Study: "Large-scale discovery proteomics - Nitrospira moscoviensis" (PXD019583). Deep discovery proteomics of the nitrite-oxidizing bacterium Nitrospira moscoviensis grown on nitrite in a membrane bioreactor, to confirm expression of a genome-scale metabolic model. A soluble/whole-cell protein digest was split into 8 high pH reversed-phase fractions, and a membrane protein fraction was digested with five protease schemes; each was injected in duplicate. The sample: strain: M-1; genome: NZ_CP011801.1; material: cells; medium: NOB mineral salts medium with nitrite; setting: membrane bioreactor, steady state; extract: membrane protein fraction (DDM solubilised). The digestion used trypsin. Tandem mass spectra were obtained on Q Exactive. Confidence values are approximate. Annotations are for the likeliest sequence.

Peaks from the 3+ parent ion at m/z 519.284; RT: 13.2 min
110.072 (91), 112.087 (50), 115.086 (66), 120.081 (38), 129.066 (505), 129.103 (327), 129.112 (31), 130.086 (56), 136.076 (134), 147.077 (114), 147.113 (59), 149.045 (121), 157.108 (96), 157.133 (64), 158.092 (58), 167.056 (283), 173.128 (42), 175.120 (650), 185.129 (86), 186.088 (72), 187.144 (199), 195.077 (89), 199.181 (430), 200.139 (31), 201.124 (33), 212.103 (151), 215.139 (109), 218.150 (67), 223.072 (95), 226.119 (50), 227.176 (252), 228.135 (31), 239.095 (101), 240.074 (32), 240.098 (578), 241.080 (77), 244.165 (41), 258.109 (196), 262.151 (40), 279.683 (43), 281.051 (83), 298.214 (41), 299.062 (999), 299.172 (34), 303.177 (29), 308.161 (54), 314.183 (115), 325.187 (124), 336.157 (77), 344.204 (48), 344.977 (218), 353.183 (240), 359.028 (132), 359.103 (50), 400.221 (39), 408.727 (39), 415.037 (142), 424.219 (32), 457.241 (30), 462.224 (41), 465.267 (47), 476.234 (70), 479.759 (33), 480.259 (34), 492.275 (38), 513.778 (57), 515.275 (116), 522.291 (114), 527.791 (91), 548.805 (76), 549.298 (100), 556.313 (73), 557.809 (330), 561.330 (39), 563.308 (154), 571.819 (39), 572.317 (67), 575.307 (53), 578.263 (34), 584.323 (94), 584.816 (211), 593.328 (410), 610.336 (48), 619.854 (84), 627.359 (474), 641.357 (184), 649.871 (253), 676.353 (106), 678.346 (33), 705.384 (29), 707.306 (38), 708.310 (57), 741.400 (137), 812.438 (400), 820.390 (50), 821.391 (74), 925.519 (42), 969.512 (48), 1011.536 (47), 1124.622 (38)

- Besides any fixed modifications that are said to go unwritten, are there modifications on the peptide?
  Negative.

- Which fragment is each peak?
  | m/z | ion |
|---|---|
| 175.120 | y1 |
| 244.165 | y3^2 |
| 279.683 | y4^2 |
| 344.204 | y5^2 |
| 408.727 | y6^2 |
| 465.267 | y7^2 |
| 522.291 | y8^2 |
| 557.809 | y9^2 |
| 593.328 | y10^2 |
| 649.871 | y11^2 |
| 258.109 | b2 |
| 157.108 | y1-H2O |
| 158.092 | y1-NH3 |
| 513.778 | y8-NH3^2 |
| 548.805 | y9-H2O^2 |
| 549.298 | y9-NH3^2 |
| 584.323 | y10-H2O^2 |
| 584.816 | y10-NH3^2 |
| 641.357 | y11-NH3^2 |
| 705.384 | y12-NH3^2 |
| 240.098 | b2-H2O |
| 241.080 | b2-NH3 |
| 353.183 | b3-H2O |
| 424.219 | b4-H2O |
| 299.172 | int(ANL) |
| 112.087 | immonium R-NH3 |
| 129.112 | immonium R |

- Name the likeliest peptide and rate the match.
  - EQLAANLEEARRR, very high

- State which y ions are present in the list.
  y1, y3, y4, y5, y6, y7, y8, y9, y10 and y11.